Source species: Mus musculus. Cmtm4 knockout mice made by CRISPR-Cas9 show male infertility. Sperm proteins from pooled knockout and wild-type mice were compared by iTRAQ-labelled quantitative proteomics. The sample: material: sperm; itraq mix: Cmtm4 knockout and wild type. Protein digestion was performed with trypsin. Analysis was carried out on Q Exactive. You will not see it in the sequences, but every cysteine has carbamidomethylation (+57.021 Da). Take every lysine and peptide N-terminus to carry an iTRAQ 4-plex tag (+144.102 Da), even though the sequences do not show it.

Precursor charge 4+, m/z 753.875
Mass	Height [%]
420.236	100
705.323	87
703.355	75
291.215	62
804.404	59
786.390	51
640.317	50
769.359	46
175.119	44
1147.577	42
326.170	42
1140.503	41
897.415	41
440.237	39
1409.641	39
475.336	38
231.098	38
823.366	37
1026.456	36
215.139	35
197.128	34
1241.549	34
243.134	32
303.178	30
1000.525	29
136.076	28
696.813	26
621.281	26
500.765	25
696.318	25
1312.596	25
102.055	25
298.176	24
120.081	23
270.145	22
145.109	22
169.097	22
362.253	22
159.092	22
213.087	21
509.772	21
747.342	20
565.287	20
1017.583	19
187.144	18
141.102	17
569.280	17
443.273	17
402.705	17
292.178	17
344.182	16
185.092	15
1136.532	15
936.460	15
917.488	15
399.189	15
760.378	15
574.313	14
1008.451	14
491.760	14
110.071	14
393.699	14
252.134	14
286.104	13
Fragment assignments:
175.119 y1
303.178 y2
440.237 y3
569.280 y4
640.317 y5
769.359 y6
897.415 y7
1026.456 y8
1140.503 y9
1241.549 y10
621.281 y10++
1312.596 y11
1409.641 y12
705.323 y12++
292.178 b1
420.236 b2
574.313 b4
703.355 b5
804.404 b6
917.488 b7
1147.577 b9
1008.451 y8-H2O
696.318 y12-H2O++
696.813 y12-NH3++
747.342 y13-NH3++
786.390 b6-H2O
1000.525 b8-H2O
141.102 PA-CO internal
169.097 PA internal
187.144 TL-CO internal
197.128 TL-H2O internal
213.087 ET-H2O internal
215.139 TL internal
231.098 ET internal
243.134 EI internal
252.134 TPA-H2O internal
270.145 TPA internal
326.170 ETL-H2O internal
344.182 ETL internal
399.189 ETPA internal
102.055 imm. E
110.071 imm. H
120.081 imm. F
145.109 cleaved tag
Interpretation: FQPGETLTEILETPATNEQEAEHQR 0.99
Modified residues: only the fixed ones
Formula: C126[13C]3H202N35[15N]O47
Theoretical neutral mass: 3011.4594 Da
Matched intensity: 76%
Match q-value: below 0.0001
Precursor neutral mass: 3011.471 Da